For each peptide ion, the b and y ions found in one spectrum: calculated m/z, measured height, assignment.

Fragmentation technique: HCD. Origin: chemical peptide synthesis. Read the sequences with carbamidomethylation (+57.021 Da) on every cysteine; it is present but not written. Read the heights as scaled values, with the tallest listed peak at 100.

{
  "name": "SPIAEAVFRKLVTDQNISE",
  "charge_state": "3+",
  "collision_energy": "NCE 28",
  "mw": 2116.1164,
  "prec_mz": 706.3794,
  "ions": [[971.531, 14, "b9"], [967.023, 35, "y17++"], [942.023, 41, "b17++"], [910.481, 48, "y16++"], [885.481, 70, "b16++"], [874.963, 20, "y15++"], [828.459, 15, "b15++"], [815.430, 21, "b8"], [764.430, 16, "b14++"], [668.361, 11, "b7"], [656.393, 10, "b12++"], [369.213, 16, "b4"], [298.176, 23, "b3"], [235.092, 80, "y2"], [185.092, 32, "b2"], [148.060, 100, "y1"]]
}

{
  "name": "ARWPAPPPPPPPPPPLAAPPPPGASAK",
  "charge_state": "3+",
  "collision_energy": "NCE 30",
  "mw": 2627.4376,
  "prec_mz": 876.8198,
  "ions": [[1561.874, 3, "y17"], [1464.821, 14, "y16"], [1367.768, 23, "y15"], [1270.715, 28, "y14"], [1261.684, 13, "b12"], [1173.663, 19, "y13"], [1164.631, 19, "b11"], [1076.610, 3, "y12"], [1067.578, 24, "b10"], [970.526, 29, "b9"], [963.526, 9, "y11"], [927.020, 9, "y20++"], [904.504, 3, "b18++"], [892.489, 14, "y10"], [878.493, 7, "y19++"], [873.473, 19, "b8"], [829.967, 23, "y18++"], [821.452, 100, "y9"], [781.440, 29, "y17++"], [776.420, 12, "b7"], [732.914, 55, "y16++"], [728.398, 9, "b14++"], [724.399, 24, "y8"], [684.388, 42, "y15++"], [679.872, 18, "b13++"], [679.367, 10, "b6"], [635.861, 29, "y14++"], [631.346, 31, "b12++"], [627.346, 23, "y7"], [587.335, 3, "y13++"], [582.819, 48, "b11++"], [582.315, 24, "b5"], [534.293, 69, "b10++"], [530.293, 6, "y6"], [485.767, 93, "b9++"], [437.240, 63, "b8++"], [411.229, 9, "y9++"], [388.714, 42, "b7++"], [362.703, 2, "y8++"], [340.187, 10, "b6++"], [305.182, 3, "y3"], [228.146, 1, "b2"], [147.113, 5, "y1"]]
}

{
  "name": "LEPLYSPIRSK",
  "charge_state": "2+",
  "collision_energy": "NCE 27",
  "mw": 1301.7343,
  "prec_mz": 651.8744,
  "ions": [[1189.658, 1, "y10"], [1069.604, 1, "b9"], [1060.615, 14, "y9"], [963.562, 3, "y8"], [850.478, 16, "y7"], [703.366, 1, "b6"], [687.415, 11, "y6"], [616.334, 2, "b5"], [600.383, 7, "y5"], [595.332, 3, "y10++"], [530.811, 100, "y9++"], [503.330, 1, "y4"], [482.285, 1, "y8++"], [453.271, 1, "b4"], [425.743, 1, "y7++"], [390.246, 1, "y3"], [340.187, 2, "b3"], [300.695, 1, "y5++"], [243.134, 8, "b2"], [234.145, 1, "y2"], [147.113, 1, "y1"]]
}

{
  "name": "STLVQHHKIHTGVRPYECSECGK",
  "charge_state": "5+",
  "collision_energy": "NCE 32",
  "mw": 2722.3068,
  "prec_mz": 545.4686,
  "ions": [[1029.486, 19, "y17++"], [960.956, 25, "y16++"], [896.909, 27, "y15++"], [840.367, 59, "y14++"], [808.055, 45, "y20+++"], [775.032, 48, "y19+++"], [771.837, 88, "y13++"], [740.270, 20, "y6"], [732.346, 80, "y18+++"], [721.314, 80, "y12++"], [686.660, 100, "y17+++"], [640.973, 23, "y16+++"], [598.275, 15, "y15+++"], [580.240, 27, "y5"], [560.580, 39, "y14+++"], [493.208, 9, "y4"], [364.165, 56, "y3"], [204.134, 39, "y2"], [189.087, 88, "b2"], [147.113, 33, "y1"]]
}

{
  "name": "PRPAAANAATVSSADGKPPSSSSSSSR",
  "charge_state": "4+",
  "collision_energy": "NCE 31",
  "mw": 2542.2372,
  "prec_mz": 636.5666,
  "ions": [[1020.559, 4, "b11"], [978.449, 100, "y10"], [921.490, 13, "b10"], [897.927, 8, "y19++"], [881.396, 12, "y9"], [862.408, 25, "y18++"], [820.442, 22, "b9"], [811.884, 24, "y17++"], [784.343, 5, "y8"], [783.405, 2, "b17++"], [762.350, 96, "y16++"], [761.372, 9, "b25+++"], [749.405, 21, "b8"], [718.834, 38, "y15++"], [697.311, 3, "y7"], [678.368, 24, "b7"], [675.318, 21, "y14++"], [645.329, 3, "b21+++"], [639.800, 24, "y13++"], [610.279, 4, "y6"], [582.286, 17, "y12++"], [564.325, 10, "b6"], [554.299, 9, "b12++"], [553.775, 3, "y11++"], [523.247, 4, "y5"], [510.783, 5, "b11++"], [493.288, 5, "b5"], [489.728, 51, "y10++"], [461.249, 28, "b10++"], [441.202, 5, "y9++"], [436.215, 2, "y4"], [410.725, 24, "b9++"], [375.206, 47, "b8++"], [349.183, 1, "y3"], [339.688, 35, "b7++"], [282.666, 1, "b6++"], [254.161, 6, "b2"], [175.119, 4, "y1"]]
}

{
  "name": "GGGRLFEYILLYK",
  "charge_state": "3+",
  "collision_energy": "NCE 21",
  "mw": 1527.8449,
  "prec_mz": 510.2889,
  "ions": [[1106.599, 3, "b10"], [1088.603, 1, "y8"], [993.515, 12, "b9"], [941.534, 15, "y7"], [880.431, 52, "b8"], [812.492, 56, "y6"], [736.419, 2, "y12++"], [717.368, 46, "b7"], [707.908, 16, "y11++"], [691.877, 1, "b12++"], [649.428, 54, "y5"], [610.345, 3, "b11++"], [588.325, 17, "b6"], [553.803, 10, "b10++"], [544.805, 2, "y8++"], [536.344, 100, "y4"], [497.261, 18, "b9++"], [471.271, 2, "y7++"], [440.719, 42, "b8++"], [423.260, 34, "y3"], [406.749, 22, "y6++"], [359.188, 33, "b7++"], [328.173, 3, "b4"], [325.218, 12, "y5++"], [310.176, 19, "y2"], [294.666, 14, "b6++"], [268.676, 7, "y4++"], [172.072, 1, "b3"], [147.113, 5, "y1"], [115.050, 4, "b2"]]
}

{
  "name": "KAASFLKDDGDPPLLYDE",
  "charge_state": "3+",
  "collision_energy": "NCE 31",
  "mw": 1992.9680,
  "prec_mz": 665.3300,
  "ions": [[1245.611, 4, "b12"], [1148.558, 32, "b11"], [1033.531, 2, "b10"], [976.510, 5, "b9"], [923.965, 4, "b17++"], [866.451, 11, "b16++"], [861.483, 3, "b8"], [846.424, 8, "y7"], [784.920, 60, "b15++"], [746.456, 5, "b7"], [728.378, 84, "b14++"], [671.836, 25, "b13++"], [623.309, 24, "b12++"], [618.361, 17, "b6"], [574.783, 24, "b11++"], [539.235, 3, "y4"], [517.269, 3, "b10++"], [505.277, 8, "b5"], [488.759, 2, "b9++"], [426.151, 23, "y3"], [358.208, 3, "b4"], [271.176, 6, "b3"], [263.087, 100, "y2"], [200.139, 5, "b2"], [148.060, 51, "y1"]]
}

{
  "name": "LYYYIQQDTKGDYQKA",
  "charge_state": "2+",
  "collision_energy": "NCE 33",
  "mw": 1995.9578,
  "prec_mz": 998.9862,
  "ions": [[1720.818, 2, "y14"], [1557.754, 9, "y13"], [1488.701, 5, "b12"], [1394.691, 17, "y12"], [1281.607, 17, "y11"], [1153.548, 12, "y10"], [1025.490, 14, "y9"], [910.463, 18, "y8"], [860.912, 6, "y14++"], [809.415, 10, "y7"], [779.381, 5, "y13++"], [716.365, 5, "b5"], [697.849, 4, "y12++"], [681.320, 14, "y6"], [641.307, 4, "y11++"], [624.299, 4, "y5"], [603.281, 18, "b4"], [509.272, 8, "y4"], [440.218, 76, "b3"], [346.208, 2, "y3"], [277.155, 100, "b2"], [218.150, 23, "y2"]]
}

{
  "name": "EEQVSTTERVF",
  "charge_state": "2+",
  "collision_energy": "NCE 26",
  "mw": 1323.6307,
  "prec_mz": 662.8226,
  "ions": [[1159.559, 1, "b10"], [1066.553, 10, "y9"], [1060.491, 3, "b9"], [938.494, 32, "y8"], [839.426, 100, "y7"], [752.394, 25, "y6"], [651.346, 16, "y5"], [598.301, 1, "y10++"], [580.283, 3, "b10++"], [573.251, 2, "b5"], [550.298, 8, "y4"], [533.780, 6, "y9++"], [530.749, 4, "b9++"], [486.219, 9, "b4"], [421.256, 6, "y3"], [420.217, 1, "y7++"], [387.151, 23, "b3"], [265.155, 3, "y2"], [259.092, 7, "b2"], [166.086, 4, "y1"]]
}

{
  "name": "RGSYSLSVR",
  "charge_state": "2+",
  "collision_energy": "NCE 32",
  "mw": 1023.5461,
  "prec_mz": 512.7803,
  "ions": [[868.452, 52, "y8"], [850.442, 33, "b8"], [811.431, 12, "y7"], [751.373, 47, "b7"], [724.399, 9, "y6"], [664.341, 30, "b6"], [561.336, 10, "y5"], [551.257, 17, "b5"], [464.225, 4, "b4"], [376.190, 6, "b7++"], [361.219, 4, "y3"], [301.162, 1, "b3"], [274.187, 5, "y2"], [214.130, 2, "b2"], [175.119, 100, "y1"]]
}